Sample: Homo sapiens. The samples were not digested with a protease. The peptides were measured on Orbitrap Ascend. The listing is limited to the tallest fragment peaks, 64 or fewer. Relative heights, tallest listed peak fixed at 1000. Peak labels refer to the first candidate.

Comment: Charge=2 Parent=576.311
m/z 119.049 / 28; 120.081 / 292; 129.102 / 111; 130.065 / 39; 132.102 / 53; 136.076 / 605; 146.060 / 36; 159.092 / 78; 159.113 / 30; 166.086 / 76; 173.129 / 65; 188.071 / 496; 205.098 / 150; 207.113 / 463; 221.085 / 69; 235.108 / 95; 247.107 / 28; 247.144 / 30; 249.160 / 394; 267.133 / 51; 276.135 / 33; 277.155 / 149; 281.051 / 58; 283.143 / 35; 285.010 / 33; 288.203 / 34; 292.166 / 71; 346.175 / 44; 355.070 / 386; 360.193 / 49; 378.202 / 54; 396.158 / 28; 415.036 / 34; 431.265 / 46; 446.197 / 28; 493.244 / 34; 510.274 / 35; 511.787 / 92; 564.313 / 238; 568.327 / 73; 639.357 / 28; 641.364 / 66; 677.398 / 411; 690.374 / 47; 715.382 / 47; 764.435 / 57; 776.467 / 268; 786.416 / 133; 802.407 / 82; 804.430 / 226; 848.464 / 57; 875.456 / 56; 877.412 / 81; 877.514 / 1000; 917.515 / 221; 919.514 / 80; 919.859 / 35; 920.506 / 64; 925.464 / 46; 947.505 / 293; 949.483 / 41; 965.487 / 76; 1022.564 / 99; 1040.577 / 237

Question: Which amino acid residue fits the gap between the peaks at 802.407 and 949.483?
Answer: Between the peaks lies a gap of 147.076, matching phenylalanine (F), for which the residue mass is 147.068.

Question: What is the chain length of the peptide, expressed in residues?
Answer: The peptide has 9 residues.

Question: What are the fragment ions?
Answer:
y(1)	132.102
y(5)	641.364
y(6)	804.430
y(7)	917.515
b(2)	235.108
b(5)	639.357
b(6)	802.407
b(7)	949.483
b(4)-H2O	493.244
a(2)	207.113
internal-KYFA	510.274
imm. F	120.081
imm. Y	136.076

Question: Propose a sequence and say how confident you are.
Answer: AYLYKYFAL
Conf.: 99%

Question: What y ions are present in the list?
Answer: y1, y5, y6 and y7.

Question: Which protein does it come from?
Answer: Integral membrane protein 2B (ITM2B, Q9Y287), residues 73 to 81.